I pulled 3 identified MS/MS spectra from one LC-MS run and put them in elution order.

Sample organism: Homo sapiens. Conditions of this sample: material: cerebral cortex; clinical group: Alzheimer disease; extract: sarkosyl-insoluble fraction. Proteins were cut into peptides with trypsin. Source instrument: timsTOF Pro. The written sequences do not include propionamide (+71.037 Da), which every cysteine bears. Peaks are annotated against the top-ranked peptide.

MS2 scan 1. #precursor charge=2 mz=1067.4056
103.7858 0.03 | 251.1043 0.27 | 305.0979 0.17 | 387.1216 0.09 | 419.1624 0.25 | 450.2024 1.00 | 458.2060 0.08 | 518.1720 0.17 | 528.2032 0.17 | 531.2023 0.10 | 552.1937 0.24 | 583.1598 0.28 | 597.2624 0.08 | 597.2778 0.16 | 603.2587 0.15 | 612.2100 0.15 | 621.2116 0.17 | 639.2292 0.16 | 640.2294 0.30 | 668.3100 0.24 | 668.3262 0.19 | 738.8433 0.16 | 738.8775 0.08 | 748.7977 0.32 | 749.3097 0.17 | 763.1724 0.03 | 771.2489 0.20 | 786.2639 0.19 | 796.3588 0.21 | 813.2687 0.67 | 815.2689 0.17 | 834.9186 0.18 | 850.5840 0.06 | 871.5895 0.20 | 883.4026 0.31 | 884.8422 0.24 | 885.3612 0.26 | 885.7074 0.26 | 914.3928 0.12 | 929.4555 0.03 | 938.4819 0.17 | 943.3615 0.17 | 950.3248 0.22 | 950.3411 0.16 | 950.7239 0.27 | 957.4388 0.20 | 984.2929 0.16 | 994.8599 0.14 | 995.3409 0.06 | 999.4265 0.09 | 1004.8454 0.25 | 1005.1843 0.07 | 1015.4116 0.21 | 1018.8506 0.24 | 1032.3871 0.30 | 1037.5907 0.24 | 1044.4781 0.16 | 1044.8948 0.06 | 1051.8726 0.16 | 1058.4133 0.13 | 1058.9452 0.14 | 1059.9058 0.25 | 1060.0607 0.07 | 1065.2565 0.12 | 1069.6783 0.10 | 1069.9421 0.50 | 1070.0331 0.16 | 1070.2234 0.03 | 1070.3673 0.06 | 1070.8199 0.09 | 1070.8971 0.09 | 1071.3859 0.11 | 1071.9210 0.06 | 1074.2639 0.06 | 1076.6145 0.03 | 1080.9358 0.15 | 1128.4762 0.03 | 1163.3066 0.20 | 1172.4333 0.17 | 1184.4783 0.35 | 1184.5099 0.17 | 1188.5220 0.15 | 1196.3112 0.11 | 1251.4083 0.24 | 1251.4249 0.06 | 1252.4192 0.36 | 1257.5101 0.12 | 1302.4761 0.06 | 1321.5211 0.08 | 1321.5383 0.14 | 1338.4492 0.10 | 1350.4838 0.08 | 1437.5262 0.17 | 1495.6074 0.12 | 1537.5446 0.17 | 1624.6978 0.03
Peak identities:
450.2024 y3 +CEK
597.2778 y4 +F
668.3100 y5 +A
796.3588 y6 +Q
883.4026 y7 +S
1184.4783 y10 +GED
1321.5383 y11 +H
1495.6074 y12 +C
884.8422 y15++ +ASD
251.1043 b2 +YS
639.2292 b6
813.2687 b7 +C
950.3248 b8 +H
1251.4249 b11 +GED
1338.4492 b12 +S
1537.5446 b14 +QA
419.1624 b4-H2O
621.2116 b6-H2O
1058.4133 precursor-H2O++
Assignment: YSDASDCHGEDSQAFCEK, probability 99%
Modified residues: only the fixed ones; Molecular formula: C86H124N24O36S2; Calculated mass: 2132.8051 Da

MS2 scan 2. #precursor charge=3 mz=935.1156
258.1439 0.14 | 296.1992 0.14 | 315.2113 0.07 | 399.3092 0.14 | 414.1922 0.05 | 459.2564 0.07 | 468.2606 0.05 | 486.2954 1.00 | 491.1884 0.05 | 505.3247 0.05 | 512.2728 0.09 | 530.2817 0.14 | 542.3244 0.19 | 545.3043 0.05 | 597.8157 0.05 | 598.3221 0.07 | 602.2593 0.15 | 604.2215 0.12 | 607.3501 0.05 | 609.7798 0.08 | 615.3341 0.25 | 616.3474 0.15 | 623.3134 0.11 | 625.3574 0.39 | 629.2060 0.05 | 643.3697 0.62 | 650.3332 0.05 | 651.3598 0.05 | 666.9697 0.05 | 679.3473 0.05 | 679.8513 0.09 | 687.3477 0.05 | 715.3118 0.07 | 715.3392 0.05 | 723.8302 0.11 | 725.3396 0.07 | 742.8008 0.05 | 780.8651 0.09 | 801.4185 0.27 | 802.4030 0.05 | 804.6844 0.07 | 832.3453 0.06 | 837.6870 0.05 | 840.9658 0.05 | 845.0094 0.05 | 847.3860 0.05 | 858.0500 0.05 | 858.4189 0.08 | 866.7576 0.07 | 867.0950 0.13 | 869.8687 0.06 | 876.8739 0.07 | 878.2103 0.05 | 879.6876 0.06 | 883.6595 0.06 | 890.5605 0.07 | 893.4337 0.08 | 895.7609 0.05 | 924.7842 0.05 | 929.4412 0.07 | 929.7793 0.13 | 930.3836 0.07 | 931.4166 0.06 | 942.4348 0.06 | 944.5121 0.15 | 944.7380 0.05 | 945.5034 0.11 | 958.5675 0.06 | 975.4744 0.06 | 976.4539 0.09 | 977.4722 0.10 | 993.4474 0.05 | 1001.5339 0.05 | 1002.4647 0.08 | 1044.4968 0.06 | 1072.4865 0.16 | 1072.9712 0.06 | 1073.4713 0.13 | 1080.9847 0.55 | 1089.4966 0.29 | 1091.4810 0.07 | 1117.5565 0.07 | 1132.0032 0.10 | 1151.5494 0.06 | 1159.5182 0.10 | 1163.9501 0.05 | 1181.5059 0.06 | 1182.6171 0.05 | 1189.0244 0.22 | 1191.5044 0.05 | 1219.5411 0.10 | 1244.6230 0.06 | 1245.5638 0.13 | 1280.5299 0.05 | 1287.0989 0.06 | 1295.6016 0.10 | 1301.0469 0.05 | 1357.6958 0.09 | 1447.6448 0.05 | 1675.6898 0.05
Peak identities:
486.2954 y4
615.3341 y5 +E
801.4185 y6 +W
975.4744 y7 +C
1089.4966 y8 +N
609.7798 y9++ +E
723.8302 y11++ +NN
1080.9847 y18++
1189.0244 y20++ +DT
1245.5638 y21++ +I
542.3244 b5
643.3697 b6 +T
944.5121 b9 +PGF
1001.5339 b10 +G
1244.6230 b12 +DQ
1357.6958 b13 +I
258.1439 y2-H2O
1072.4865 y8-NH3
715.3118 y11-NH3++
296.1992 b3-H2O
625.3574 b6-H2O
929.4412 precursor-NH3+++
602.2593 int(PGFGDQ)
604.2215 int(ENCW)
929.7793 precursor-NH3+++ M+1
Assignment: LTVIDTPGFGDQINNENCWEPIEK, probability 99%
Modified residues: only the fixed ones; Molecular formula: C123H187N31O42S; Calculated mass: 2802.3171 Da

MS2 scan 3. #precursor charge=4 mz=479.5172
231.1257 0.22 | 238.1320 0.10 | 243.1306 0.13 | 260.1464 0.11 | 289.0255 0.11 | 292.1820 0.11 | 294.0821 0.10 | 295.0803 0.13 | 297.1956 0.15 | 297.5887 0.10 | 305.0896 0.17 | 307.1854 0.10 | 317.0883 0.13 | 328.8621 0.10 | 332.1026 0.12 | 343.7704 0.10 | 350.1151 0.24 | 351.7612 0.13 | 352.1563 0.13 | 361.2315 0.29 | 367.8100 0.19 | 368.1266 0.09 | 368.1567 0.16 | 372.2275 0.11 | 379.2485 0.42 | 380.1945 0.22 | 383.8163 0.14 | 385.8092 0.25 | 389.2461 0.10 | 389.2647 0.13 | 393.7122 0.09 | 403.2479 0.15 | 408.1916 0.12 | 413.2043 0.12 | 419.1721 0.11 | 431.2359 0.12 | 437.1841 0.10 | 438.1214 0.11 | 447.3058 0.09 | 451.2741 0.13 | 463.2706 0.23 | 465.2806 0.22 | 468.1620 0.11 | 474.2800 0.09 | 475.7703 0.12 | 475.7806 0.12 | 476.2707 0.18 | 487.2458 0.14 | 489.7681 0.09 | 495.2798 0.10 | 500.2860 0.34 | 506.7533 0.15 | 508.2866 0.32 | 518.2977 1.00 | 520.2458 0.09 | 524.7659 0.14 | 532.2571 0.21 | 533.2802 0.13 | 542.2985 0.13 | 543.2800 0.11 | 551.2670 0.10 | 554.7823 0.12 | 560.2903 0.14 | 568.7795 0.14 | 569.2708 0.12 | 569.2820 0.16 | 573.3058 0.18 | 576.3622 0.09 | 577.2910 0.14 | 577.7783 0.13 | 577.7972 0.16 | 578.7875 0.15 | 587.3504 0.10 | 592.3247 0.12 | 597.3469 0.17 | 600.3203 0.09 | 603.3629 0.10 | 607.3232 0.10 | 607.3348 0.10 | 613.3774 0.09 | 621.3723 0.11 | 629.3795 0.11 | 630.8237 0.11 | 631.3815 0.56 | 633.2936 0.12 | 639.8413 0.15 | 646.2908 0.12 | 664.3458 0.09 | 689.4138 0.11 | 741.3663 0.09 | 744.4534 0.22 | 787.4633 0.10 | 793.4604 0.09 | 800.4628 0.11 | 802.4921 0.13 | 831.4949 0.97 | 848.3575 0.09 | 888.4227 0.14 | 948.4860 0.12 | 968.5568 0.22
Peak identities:
389.2461 y3 +TLR
518.2977 y4 +E
631.3815 y5 +I
744.4534 y6 +I
831.4949 y7 +S
968.5568 y8 +H
542.2985 y9++ +D
379.2485 b3 +KHL
508.2866 b4 +E
621.3723 b5 +I
543.2800 b14+++
372.2275 y3-NH3
500.2860 y4-H2O
613.3774 y5-H2O
307.1854 y5-H2O++
475.7703 y8-H2O++
476.2707 y8-NH3++
533.2802 y9-H2O++
361.2315 b3-H2O
603.3629 b5-H2O
577.2910 b10-H2O++
577.7783 b10-NH3++
380.1945 int(HLE)
577.7972 b10-H2O++ M+1
Assignment: KHLEINPDHSIIETLR, probability 99%
Modified residues: none; Molecular formula: C84H139N25O26; Calculated mass: 1914.0323 Da